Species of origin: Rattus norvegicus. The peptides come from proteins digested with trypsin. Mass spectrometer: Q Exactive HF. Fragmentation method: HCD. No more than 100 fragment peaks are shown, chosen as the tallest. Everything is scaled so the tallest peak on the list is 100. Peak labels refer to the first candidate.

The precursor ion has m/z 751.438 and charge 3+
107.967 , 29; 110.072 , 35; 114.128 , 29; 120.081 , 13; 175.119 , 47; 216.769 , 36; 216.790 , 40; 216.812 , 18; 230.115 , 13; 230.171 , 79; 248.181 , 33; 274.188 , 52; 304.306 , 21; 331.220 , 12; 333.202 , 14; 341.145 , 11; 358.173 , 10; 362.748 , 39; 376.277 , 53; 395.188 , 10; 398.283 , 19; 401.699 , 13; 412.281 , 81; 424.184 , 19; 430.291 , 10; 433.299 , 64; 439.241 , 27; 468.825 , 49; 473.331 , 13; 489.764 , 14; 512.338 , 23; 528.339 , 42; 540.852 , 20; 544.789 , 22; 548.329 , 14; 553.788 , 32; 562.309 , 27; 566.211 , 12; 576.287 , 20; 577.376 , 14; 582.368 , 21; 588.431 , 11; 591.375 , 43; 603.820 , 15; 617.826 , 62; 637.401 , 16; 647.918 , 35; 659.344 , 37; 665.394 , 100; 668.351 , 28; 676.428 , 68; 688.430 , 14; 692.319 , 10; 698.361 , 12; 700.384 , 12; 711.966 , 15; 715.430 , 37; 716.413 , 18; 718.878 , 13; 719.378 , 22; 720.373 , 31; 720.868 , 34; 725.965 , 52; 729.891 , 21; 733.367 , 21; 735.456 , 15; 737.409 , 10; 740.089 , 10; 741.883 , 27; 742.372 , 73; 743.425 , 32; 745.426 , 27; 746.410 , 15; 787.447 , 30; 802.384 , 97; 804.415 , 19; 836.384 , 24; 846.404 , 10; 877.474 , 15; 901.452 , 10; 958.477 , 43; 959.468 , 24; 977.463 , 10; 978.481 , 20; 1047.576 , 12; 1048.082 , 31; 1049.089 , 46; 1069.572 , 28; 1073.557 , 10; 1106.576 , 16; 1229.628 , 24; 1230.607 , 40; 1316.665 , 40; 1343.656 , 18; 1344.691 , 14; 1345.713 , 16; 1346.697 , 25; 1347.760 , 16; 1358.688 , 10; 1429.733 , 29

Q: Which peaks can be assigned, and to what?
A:
110.072 imm(H)
175.119 y1
230.171 whole tag
362.748 b2(2+)
401.699 y6(2+)
412.281 b3(2+)
468.825 b4(2+)
512.338 b5(2+)
540.852 b6(2+)
576.287 y4
582.368 b7-18(2+)
591.375 b7(2+)
647.918 b8(2+)
676.428 b9(2+)
725.965 b10(2+)
745.426 p-18(3+)
802.384 y6
901.452 y7
958.477 y8
1229.628 y11
1316.665 y12
1429.733 y13

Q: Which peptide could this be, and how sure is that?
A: (tmt)-K(tmt)HVLSGTLGVPEHTYR
Estimated probability: 99%

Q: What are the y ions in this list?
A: y1, y4, y6, y7, y8, y11, y12 and y13.

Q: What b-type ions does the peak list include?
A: b2, b3, b4, b5, b6, b7, b8, b9 and b10.

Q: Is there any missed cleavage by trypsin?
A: 1 (after K1).